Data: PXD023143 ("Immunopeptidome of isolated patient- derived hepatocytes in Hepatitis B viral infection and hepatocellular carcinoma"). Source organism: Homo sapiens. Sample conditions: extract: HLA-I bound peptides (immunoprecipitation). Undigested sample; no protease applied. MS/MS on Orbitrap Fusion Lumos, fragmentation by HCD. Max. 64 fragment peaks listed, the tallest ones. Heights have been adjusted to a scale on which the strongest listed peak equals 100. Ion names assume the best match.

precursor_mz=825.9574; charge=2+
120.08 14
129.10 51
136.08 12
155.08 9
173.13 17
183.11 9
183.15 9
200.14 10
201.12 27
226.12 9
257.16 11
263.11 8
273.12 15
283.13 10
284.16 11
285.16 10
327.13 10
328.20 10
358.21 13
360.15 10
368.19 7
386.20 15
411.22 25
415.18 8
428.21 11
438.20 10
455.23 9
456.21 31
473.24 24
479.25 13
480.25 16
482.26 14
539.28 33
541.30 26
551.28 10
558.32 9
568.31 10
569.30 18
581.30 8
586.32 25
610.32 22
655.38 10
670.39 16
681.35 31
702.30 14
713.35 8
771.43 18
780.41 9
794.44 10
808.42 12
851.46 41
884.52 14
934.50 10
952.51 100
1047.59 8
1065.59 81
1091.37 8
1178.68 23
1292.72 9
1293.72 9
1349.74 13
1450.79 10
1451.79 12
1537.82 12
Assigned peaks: y2 283.13; y3 411.22; y4 482.26; y5 539.28; y6 610.32; y7 681.35; y8 794.44; y9 851.46; y10 952.51; y11 1065.59; y12 1178.68; y13 1292.72; y14 1349.74; y15 1450.79; y16 1537.82; b2 201.12; b5 473.24; b6 586.32; y10-H2O 934.50; y11-H2O 1047.59; b2-H2O 183.11; b3-H2O 284.16; b5-H2O 455.23; b5-NH3 456.21; b6-H2O 568.31; b6-NH3 569.30; a2 173.13; a6 558.32; int. AK 200.14; int. GAK 257.16; int. TGN 273.12; int. GNL 285.16; int. AGAK 328.20; int. GAKT 358.21; int. STGN 360.15; int. TGNL 386.20; imm(Y) 136.08; y13 iso1 1293.72; y15 iso1 1451.79
Leading candidate: ISTGNLITGLAAGAKTY, 99%
Modifications: none; Formula: C73H123N19O24; Theoretical neutral mass: 1649.8988 Da; Mass error: +0.9 ppm; Matched intensity: 70%; Backbone bonds with an ion: 15 of 16; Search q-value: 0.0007; Protein: Carbamoyl-phosphate synthase [ammonia], mitochondrial (CPS1, P31327); Species: Homo sapiens; Measured neutral mass: 1649.900 Da